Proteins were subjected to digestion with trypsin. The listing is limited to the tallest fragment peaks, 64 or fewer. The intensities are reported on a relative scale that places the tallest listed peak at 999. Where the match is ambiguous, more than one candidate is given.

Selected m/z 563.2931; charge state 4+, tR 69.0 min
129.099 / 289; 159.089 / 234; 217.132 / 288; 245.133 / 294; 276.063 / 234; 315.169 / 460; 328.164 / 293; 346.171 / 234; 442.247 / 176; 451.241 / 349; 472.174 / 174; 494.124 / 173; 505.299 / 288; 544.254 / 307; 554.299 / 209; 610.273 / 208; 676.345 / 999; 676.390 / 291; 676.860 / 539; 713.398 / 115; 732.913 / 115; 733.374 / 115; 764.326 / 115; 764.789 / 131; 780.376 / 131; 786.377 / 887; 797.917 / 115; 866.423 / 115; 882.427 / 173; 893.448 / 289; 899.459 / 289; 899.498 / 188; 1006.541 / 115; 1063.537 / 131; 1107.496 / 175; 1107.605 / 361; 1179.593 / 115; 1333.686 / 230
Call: WKNDLELPFTLLC[Carbamidomethyl]DTEKK
ID confidence: very likely, 90%
Share of listed intensity explained: 44% | Backbone bonds with an ion: 7 of 17 | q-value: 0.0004 | Neutral mass: 2249.143 Da
Peak annotations: imm(W) (159.089), y11+++ (451.241), y4 (505.299), b4 (544.254), y9++ (554.299), y11++ (676.345), b6 (786.377), b7-NH3 (882.427), y7 (893.448), b7 (899.459), y8 (1006.541), y11-H2O (1333.686)